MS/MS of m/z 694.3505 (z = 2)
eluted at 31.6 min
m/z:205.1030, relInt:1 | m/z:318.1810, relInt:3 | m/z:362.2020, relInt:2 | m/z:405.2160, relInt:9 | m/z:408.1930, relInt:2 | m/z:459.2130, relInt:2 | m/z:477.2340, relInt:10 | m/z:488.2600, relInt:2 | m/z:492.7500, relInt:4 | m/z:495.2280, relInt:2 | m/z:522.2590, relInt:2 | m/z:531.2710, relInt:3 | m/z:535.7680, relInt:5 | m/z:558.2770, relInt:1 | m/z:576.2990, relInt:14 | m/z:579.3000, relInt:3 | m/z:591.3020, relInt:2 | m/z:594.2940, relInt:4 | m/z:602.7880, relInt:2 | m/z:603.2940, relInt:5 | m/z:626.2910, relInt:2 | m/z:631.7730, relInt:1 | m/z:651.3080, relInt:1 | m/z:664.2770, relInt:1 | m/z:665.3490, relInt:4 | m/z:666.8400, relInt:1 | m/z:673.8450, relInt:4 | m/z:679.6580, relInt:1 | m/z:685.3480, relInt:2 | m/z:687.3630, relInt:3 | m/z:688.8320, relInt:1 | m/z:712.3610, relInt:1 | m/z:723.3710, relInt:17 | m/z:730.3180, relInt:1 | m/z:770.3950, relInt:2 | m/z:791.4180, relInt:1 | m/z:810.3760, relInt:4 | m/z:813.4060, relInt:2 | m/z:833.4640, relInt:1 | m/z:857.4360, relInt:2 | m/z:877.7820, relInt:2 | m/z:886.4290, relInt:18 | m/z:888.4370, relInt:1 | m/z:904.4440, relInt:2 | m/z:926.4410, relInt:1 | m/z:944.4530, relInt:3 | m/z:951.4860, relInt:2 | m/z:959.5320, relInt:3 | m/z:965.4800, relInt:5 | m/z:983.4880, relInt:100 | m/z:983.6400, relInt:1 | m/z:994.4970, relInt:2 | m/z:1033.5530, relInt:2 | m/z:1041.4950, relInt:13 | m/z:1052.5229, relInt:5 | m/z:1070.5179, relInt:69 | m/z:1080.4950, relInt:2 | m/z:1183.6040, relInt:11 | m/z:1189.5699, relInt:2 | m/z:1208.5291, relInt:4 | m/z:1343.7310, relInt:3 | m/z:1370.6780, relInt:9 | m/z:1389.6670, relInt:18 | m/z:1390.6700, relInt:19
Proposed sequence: GFISPYFVTDNK
Confidence: 99%
PTMs: none | Mass error: +3.2 ppm | Matched intensity: 64% | Backbone bonds with an ion: 7 of 11 | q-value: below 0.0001 | Precursor neutral mass: 1386.686 Da
Fragment annotation: b3 (318.18), b4 (405.22), int. PYF (408.19), y4-H2O (459.21), y4 (477.23), int. SPYF (495.23), y9²⁺ (535.77), y5 (576.30), precursor-H2O²⁺ (685.35), y6 (723.37), y7 (886.43), y8-H2O (965.48), y8 (983.49), b9-H2O (994.50), y9-H2O (1052.52), y9 (1070.52), y10 (1183.60)

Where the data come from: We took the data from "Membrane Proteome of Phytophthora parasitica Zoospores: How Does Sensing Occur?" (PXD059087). This one is from Phytophthora nicotianae. Sample details: material: zoospore flagella membrane fraction; time: zoospore stage; medium: V8 liquid medium, then 2% water agar for 7 days, zoospores released in water; extract: membrane-enriched (Mem-PER), SDS-PAGE gel band in-gel tryptic digest. Protease: trypsin. The spectra were recorded on timsTOF Pro.